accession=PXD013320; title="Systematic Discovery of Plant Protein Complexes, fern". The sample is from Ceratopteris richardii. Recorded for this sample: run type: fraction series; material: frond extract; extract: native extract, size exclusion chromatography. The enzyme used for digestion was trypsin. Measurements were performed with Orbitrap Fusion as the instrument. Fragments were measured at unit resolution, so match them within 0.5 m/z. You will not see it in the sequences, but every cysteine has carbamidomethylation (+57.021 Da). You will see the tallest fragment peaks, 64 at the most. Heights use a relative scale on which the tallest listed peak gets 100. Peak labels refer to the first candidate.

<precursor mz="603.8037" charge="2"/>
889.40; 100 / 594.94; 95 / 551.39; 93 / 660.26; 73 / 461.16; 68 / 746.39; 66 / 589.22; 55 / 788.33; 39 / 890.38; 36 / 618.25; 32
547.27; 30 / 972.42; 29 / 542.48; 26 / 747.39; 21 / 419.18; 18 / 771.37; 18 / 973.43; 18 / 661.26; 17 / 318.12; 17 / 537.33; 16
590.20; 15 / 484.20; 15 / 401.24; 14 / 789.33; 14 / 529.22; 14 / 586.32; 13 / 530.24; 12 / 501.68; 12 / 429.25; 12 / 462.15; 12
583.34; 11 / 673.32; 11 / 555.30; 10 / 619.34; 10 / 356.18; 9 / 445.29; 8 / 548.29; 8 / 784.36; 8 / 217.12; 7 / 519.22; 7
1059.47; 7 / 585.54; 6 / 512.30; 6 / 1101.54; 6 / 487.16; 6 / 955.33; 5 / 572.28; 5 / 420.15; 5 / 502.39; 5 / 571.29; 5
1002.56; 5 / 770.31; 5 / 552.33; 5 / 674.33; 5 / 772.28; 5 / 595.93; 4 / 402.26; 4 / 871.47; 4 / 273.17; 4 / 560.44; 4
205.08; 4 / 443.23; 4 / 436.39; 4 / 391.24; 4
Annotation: y4 461.16 | y5 589.22 | y6 660.26 | y7 788.33 | y8 889.40 | y8^2 445.29 | y9 1002.56 | y9^2 501.68 | y10 1059.47 | b2 205.08 | b3 318.12 | b4 419.18 | b5 547.27 | b6 618.25 | b7 746.39 | b9 972.42 | b10 1101.54 | b10^2 551.39 | y2-H2O 217.12 | y4-H2O 443.23 | y5-H2O 571.29 | y5-NH3 572.28 | y7-H2O 770.31 | y7-NH3 771.37 | y8-H2O 871.47 | b4-H2O 401.24 | b5-H2O 529.22 | a4 391.24 | a5 519.22 | parent-H2O^2 594.94 | b4-H2O isotope 402.26 | b4 isotope 420.15 | y4 isotope 462.15 | b5 isotope 548.29 | y5 isotope 590.20 | b6 isotope 619.34 | y6 isotope 661.26 | b7 isotope 747.39 | y7-NH3 isotope 772.28 | y7 isotope 789.33 | y8 isotope 890.38 | b9 isotope 973.43
Sequences that fit:
* FGITQAKPEES - very high
Molecular formula: C53H83N13O19; Calculated mass: 1205.5928 Da; Explained intensity: 84%; Cleavages seen: 9 of 10; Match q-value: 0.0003; Precursor neutral mass: 1205.593 Da; Order not fixed by the main ion series: P8-E9